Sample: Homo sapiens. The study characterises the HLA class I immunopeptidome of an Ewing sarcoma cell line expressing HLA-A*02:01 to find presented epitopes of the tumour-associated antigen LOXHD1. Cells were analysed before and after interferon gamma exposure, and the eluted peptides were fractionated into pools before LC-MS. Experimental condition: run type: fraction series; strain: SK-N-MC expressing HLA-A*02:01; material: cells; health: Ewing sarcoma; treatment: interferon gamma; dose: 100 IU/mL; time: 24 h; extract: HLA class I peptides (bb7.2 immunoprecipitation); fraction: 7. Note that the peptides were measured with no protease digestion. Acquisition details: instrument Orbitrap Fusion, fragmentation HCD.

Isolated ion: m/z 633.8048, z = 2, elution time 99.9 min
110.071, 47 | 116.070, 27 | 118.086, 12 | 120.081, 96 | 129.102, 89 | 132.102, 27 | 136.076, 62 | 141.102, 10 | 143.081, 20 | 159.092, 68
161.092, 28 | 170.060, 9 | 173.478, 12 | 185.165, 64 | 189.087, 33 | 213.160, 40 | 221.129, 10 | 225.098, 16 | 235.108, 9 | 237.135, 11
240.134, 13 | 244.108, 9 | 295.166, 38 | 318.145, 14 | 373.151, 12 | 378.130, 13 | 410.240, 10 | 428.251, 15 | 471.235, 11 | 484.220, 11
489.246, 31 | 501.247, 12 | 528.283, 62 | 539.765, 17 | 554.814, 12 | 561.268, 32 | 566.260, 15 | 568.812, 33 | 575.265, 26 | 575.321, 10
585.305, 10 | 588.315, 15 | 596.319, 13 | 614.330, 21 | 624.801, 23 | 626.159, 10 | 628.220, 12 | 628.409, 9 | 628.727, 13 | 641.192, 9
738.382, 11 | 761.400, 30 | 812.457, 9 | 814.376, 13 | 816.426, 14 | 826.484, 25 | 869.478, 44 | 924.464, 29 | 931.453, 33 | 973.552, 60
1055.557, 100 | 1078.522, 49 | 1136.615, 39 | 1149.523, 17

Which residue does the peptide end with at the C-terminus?
That is valine (V).

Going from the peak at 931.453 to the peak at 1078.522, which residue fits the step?
gap=147.069; residue=phenylalanine (F); residue mass=147.068

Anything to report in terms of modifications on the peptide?
No, none.

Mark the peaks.
110.071,immonium H
118.086,y1
120.081,immonium F
161.092,a2
189.087,b2
318.145,b3-H2O
378.130,int FDD
471.235,y4-H2O
489.246,y4
539.765,y9++
566.260,b10-H2O++
575.265,b10++
588.315,y5
624.801,precursor-H2O++
816.426,y7
931.453,y8
1078.522,y9
1149.523,b10

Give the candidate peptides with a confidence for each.
STFDDIVHSFV
Confidence in the match: 99%
Likely also present: VLWGEKIFYL/2 at m/z 634.36, with y1 132.102, b2 213.160, y2 295.166, b5 585.305, y6 812.457, b7 826.484, y7 869.478, b8 973.552, y8 1055.557, b9 1136.615